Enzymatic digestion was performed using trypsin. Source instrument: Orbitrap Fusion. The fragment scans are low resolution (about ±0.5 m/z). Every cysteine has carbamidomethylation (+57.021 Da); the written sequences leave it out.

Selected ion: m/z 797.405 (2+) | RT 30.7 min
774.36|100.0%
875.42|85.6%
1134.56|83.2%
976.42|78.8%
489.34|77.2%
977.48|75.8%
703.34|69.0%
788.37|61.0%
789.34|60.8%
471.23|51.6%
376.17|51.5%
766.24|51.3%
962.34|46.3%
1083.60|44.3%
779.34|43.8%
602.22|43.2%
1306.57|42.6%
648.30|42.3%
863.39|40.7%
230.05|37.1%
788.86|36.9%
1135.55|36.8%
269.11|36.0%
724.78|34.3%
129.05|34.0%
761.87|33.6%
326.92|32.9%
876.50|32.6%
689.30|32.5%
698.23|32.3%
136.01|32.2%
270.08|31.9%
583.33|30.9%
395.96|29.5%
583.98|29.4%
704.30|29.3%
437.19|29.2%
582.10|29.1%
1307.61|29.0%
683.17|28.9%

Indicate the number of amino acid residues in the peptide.
16 amino acid residues.

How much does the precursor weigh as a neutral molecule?
1592.795 Da, from (m/z − 1.00728) × 2.

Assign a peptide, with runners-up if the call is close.
ESAGDGTTTATILTQK
Est. probability: 99%

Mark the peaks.
129.05 is y1-H2O; 376.17 is y3; 489.34 is y4; 602.22 is y5; 689.30 is y14++; 703.34 is y6; 704.30 is y6 isotope; 774.36 is y7; 788.37 is precursor-H2O++; 875.42 is y8; 876.50 is y8 isotope; 976.42 is y9; 1134.56 is y11; 1135.55 is y11 isotope; 1306.57 is y13; 1307.61 is y13 isotope

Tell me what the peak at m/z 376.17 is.
Ion y3 is the peak at m/z 376.17: the last 3 residues (TQK), charge 1+.

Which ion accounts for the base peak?
At m/z 774.36 the ion is y7, which denotes the last 7 residues (ATILTQK), charge 1+.

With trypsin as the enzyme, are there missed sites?
Zero.

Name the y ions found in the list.
y3, y4, y5, y6, y7, y8, y9, y11, y13 and y14.